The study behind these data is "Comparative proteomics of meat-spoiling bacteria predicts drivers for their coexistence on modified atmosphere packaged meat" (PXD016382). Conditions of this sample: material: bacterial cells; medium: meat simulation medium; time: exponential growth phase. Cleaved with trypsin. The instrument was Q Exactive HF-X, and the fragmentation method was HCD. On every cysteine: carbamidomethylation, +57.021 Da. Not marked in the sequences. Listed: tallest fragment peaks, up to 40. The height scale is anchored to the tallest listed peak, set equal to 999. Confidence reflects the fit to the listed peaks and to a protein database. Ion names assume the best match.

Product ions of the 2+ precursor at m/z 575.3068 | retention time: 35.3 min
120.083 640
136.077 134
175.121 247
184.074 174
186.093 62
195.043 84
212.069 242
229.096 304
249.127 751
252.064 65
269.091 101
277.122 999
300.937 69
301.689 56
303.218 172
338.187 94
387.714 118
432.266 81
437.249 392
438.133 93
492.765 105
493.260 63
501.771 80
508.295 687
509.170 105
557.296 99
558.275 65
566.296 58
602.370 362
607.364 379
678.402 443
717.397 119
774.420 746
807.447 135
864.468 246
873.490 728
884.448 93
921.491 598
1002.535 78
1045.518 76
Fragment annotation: 175.12 [y1], 303.22 [y2], 432.27 [y3], 602.37 [y5], 301.69 [y5²⁺], 717.40 [y6], 774.42 [y7], 387.71 [y7²⁺], 873.49 [y8], 437.25 [y8²⁺], 1002.54 [y9], 501.77 [y9²⁺], 277.12 [b2], 492.77 [y9-H2O²⁺], 493.26 [y9-NH3²⁺], 249.13 [a2], 566.30 [parent-H2O²⁺], 120.08 [immonium F]
Best match: FEVGDGIEKR
How sure: 99%
Elemental formula: C50H80N14O17; Theoretical neutral mass: 1148.5826 Da; Precursor mass error: +14.3 ppm; Backbone bonds with an ion: 8 of 9; Protein match: Elongation factor Ts (tsf, A0AAW9JZS4); Observed mass: 1148.599 Da; Order taken from the database: G6-I7
Further peaks fit a co-eluting peptide: NNGGEAVGLYR/2 at m/z 575.29, with 229.10 [b2], 338.19 [y2], 508.30 [y4], 607.36 [y5], 678.40 [y6], 807.45 [y7], 864.47 [y8], 921.49 [y9]